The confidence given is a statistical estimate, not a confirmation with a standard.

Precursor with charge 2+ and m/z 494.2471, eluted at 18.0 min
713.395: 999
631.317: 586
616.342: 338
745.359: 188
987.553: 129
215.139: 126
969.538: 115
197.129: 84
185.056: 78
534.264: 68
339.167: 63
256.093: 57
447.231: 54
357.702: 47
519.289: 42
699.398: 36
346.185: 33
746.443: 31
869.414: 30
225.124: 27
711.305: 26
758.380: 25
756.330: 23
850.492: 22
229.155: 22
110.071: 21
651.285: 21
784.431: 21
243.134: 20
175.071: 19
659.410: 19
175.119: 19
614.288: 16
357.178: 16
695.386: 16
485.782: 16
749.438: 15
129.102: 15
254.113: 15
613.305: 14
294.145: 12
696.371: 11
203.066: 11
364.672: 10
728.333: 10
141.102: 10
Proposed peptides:
* ELNPSTGNR: 99%
Modifications: none
Theoretical neutral mass: 986.4781 Da
Intensity explained: 35%
Backbone bonds with an ion: 6 of 8
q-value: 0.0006
From protein: Sister chromatid cohesion protein PDS5 homolog A (PDS5A, Q29RF7)
Location: 1173-1181
Precursor neutral mass: 986.480 Da
Explained peaks:
175.119 y1
215.139 a2
225.124 b2-H2O
243.134 b2
339.167 b3-H2O
346.185 y3
357.178 b3
364.672 y7-NH3++
447.231 y4
534.264 y5
613.305 y6-H2O
614.288 y6-NH3
631.317 y6
728.333 y7-NH3
745.359 y7
Further peaks fit a co-eluting peptide: DSAPPSSVAR/2 at m/z 493.75, with b2 203.066, y5 519.289, y6 616.342, y7 713.395, y8 784.431

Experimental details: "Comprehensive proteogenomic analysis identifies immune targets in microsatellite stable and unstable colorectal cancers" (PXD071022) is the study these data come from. Species sampled: Homo sapiens. Protease: none. MS used: Orbitrap Ascend.